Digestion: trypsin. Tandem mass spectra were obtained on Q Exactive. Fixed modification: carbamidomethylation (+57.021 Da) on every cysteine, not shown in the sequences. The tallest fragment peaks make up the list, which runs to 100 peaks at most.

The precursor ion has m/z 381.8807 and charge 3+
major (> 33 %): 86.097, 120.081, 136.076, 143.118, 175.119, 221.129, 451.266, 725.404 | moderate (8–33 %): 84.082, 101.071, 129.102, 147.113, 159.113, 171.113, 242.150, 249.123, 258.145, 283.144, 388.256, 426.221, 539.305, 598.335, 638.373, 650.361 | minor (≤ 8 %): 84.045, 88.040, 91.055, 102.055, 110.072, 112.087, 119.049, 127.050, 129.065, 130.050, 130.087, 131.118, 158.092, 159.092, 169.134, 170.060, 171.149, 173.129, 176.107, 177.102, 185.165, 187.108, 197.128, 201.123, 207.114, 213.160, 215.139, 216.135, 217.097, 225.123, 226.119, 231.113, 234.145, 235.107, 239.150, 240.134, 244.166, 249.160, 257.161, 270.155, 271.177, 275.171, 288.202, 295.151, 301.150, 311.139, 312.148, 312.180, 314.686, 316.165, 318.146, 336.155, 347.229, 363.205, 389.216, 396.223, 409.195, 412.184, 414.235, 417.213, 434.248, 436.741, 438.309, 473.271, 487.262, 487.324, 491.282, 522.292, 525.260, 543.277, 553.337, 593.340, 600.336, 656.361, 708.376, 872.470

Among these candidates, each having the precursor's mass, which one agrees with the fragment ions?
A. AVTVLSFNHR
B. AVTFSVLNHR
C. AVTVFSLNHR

Select B (AVTFSVLNHR). Tally of matched b and y ions: 7 for A, 12 for B and 9 for C.

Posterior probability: 99%
Peak identities: 86.097 -> imm(L/I), 110.072 -> imm(H), 112.087 -> imm(R-NH3), 120.081 -> imm(F), 143.118 -> a(2), 158.092 -> y(1)-NH3, 171.113 -> b(2), 175.119 -> y(1), 244.166 -> a(3), 270.155 -> y(4)^2, 295.151 -> y(2)-NH3, 312.180 -> y(2), 318.146 -> int TFS-H2O, 336.155 -> int TFS, 363.205 -> y(6)^2, 409.195 -> y(3)-NH3, 426.221 -> y(3), 436.741 -> y(7)^2, 487.262 -> y(8)^2, 539.305 -> y(4), 638.373 -> y(5), 708.376 -> y(6)-NH3, 725.404 -> y(6), 872.470 -> y(7)
Likely co-fragmented peptide: GDKLELVLQK (3+), giving 147.113 -> y(1), 275.171 -> y(2), 301.150 -> b(3), 388.256 -> y(3), 414.235 -> b(4), 487.324 -> y(4), 543.277 -> b(5), 656.361 -> b(6)